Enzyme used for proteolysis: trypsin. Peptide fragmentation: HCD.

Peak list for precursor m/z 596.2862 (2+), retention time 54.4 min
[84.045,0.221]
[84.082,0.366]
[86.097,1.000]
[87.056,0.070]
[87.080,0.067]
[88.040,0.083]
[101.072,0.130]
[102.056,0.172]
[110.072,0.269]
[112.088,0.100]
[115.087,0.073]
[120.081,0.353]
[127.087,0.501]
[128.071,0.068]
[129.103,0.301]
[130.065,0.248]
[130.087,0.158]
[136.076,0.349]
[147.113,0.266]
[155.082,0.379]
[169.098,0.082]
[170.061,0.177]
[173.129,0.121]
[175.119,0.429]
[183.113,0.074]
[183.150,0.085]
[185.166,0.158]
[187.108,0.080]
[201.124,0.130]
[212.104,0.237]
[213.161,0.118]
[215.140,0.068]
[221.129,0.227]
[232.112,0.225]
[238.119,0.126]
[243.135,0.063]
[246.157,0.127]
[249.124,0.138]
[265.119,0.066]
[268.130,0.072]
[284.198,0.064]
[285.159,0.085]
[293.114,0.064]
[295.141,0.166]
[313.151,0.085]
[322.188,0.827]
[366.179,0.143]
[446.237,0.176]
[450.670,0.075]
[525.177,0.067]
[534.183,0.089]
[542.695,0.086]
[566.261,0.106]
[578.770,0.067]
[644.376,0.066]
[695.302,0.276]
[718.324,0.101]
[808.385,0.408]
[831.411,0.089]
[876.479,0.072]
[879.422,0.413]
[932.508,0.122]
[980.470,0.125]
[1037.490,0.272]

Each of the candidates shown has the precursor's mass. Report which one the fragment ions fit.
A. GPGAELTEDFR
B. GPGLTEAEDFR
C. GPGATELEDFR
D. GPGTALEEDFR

D
Series b and y, matched ions: 7 for A, 7 for B, 8 for C and 11 for D.

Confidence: 0.99
Labelled peaks: immonium E-18 (84.045); immonium L/I (86.097); immonium D (88.040); immonium E (102.056); immonium R-17 (112.088); immonium F (120.081); a(2) (127.087); b(2) (155.082); y(1) (175.119); b(3) (212.104); LE-28 internal (215.140); LE internal (243.135); b(4)-18 (295.141); b(4) (313.151); y(2) (322.188); b(5)-18 (366.179); y(4) (566.261); y(5) (695.302); y(6) (808.385); y(7) (879.422); y(8) (980.470); y(9) (1037.490)